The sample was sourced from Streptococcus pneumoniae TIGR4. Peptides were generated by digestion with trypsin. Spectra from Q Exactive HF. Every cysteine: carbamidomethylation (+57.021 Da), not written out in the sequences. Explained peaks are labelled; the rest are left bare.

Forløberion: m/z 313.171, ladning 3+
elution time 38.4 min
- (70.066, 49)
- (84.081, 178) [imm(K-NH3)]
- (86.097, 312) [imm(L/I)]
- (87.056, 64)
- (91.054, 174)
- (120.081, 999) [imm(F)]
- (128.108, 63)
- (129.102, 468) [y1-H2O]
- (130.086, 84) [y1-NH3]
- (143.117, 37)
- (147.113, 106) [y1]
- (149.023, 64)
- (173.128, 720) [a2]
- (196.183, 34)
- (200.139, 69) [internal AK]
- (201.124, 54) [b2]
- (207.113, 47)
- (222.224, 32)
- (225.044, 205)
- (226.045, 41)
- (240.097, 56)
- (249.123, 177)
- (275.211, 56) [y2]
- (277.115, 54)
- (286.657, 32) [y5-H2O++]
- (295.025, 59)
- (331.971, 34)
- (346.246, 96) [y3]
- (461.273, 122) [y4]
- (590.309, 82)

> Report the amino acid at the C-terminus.
That is lysine (K).

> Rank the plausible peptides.
SLFEDAKK
Conf.: high, 99%

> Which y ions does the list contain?
y1, y2, y3 and y4.